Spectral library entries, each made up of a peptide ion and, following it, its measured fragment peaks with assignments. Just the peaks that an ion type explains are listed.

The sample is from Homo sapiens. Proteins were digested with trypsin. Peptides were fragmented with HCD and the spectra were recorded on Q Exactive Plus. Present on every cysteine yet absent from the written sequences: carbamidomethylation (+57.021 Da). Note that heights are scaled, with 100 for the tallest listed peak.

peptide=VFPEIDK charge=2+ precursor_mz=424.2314
102.055	7	E immonium
120.081	100	F immonium
129.102	32	y1-H2O
130.086	18	y1-NH3
147.113	29	y1
199.107	10	int. PE-CO
219.149	56	a2
227.102	38	int. PE
247.144	9	b2
262.139	15	y2
301.163	14	y5(2+)
340.185	9	int. PEI
375.224	23	y3
455.213	13	int. PEID
486.256	5	y4-H2O
504.266	11	y4
601.320	50	y5
Match probability: 99%

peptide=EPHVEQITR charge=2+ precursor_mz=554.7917
110.071	60	H immonium
175.119	35	y1
199.108	26	a2
209.092	9	b2-H2O
209.139	32	int. HV-CO
235.119	17	int. PH
237.134	27	int. HV
276.168	15	y2
346.150	43	b3-H2O
389.250	15	y3
441.743	76	y7(2+)
445.220	13	b4-H2O
490.268	12	y8(2+)
517.310	26	y4
545.786	39	precursor-H2O(2+)
628.341	10	y5-H2O
646.351	100	y5
745.419	78	y6
882.477	33	y7
Match probability: 99%

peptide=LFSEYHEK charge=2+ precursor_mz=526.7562
110.071	27	H immonium
120.081	100	F immonium
129.102	22	y1-H2O
130.086	6	y1-NH3
136.075	9	Y immonium
147.113	8	y1
233.164	76	a2
258.144	8	y2-H2O
261.159	12	b2
267.108	14	int. HE
276.154	7	y2
301.129	10	int. YH
413.214	27	y3
430.170	9	int. EYH
517.202	18	int. SEYH
576.277	21	y4
705.318	8	y5
792.351	76	y6
939.419	24	y7
Match probability: 99%

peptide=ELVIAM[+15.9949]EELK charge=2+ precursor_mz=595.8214
102.055	18	a1
129.102	48	y1-H2O
130.086	33	y1-NH3
147.112	43	y1
215.139	100	a2
225.123	20	b2-H2O
243.134	66	b2
260.197	26	y2
324.191	12	b3-H2O
342.201	10	b3
371.228	8	y3-H2O
389.239	8	y3
601.317	10	y5-CH4SO
665.317	15	y5
672.355	43	y6-CH4SO
736.354	67	y6
785.444	20	y7-CH4SO
849.436	47	y7
884.507	21	y8-CH4SO
948.506	22	y8
Match probability: 99%

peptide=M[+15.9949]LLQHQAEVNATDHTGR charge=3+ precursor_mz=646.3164
110.071	73	H immonium
112.087	18	R-NH3 immonium
158.092	32	y1-NH3
175.119	100	y1
197.128	17	b2-CH4SO
233.131	58	a2
261.126	33	b2
333.189	20	y3
374.211	26	b3
436.204	19	y8(2+)
470.247	60	y4
585.272	39	y5
686.320	49	y6
757.355	45	y7
871.399	58	y8
970.465	17	y9
Match probability: 99%